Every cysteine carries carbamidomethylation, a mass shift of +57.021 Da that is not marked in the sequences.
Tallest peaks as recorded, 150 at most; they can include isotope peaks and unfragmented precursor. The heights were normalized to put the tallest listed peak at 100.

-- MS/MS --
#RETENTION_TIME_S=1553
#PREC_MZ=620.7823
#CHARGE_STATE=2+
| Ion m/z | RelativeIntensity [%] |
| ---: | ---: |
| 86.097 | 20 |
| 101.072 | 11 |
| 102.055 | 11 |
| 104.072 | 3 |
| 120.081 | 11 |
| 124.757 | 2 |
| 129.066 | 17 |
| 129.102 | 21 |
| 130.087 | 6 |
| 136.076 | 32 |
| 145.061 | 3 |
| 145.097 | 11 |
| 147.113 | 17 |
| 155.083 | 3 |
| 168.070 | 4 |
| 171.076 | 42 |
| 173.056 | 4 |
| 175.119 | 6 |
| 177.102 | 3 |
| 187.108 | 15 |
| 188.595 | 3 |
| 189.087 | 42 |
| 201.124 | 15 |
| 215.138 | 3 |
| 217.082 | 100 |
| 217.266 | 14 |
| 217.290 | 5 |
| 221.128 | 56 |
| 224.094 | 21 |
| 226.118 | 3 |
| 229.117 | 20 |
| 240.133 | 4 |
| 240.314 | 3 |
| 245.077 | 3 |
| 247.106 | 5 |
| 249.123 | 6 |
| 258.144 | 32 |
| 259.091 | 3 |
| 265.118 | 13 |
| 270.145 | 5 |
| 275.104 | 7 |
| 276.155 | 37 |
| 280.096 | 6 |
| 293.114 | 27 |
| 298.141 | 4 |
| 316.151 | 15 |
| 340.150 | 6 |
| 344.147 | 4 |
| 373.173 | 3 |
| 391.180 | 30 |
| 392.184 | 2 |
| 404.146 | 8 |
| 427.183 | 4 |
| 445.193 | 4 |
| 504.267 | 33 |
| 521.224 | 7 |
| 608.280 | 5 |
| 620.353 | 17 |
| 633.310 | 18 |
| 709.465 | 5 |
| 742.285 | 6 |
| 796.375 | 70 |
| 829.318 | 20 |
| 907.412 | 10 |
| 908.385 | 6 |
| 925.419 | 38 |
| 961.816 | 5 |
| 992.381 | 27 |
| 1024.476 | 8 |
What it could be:
#1 TDVEYELDEK, confident, 99%
PTMs: none
Molecular formula: C53H81N11O23
Monoisotopic mass: 1239.5507 Da
Mass error: -0.5 ppm
Explained intensity: 64%
Bonds covered: 8 of 9
Measured neutral mass: 1239.550 Da
What each peak is:
217.082 → b2
796.375 → y6
189.087 → a2
925.419 → y7
276.155 → y2
504.267 → y4
136.076 → imm Y
258.144 → y2-H2O
391.180 → y3
293.114 → int(EY)
129.102 → y1-H2O
86.097 → imm L/I
229.117 → int(VE)
633.310 → y5
147.113 → y1
201.124 → int(VE-CO)
316.151 → b3
265.118 → int(EY-CO)
102.055 → imm E
907.412 → y7-H2O
1024.476 → y8
275.104 → int(EY-H2O)
521.224 → int(VEYE)
130.087 → y1-NH3
908.385 → y7-NH3
445.193 → b4
298.141 → b3-H2O
427.183 → b4-H2O
344.147 → int(DVE)
373.173 → y3-H2O
245.077 → int(DE)
392.184 → int(VEY)

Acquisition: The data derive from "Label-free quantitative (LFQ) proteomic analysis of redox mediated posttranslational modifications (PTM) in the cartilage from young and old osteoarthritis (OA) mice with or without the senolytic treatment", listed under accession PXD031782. Species sampled: Mus musculus. Sample conditions: strain: C57BL/6; material: knee joint cartilage; health: osteoarthritis (anterior cruciate ligament transection). Peptides were produced with trypsin as the protease. The instrument used was Q Exactive HF.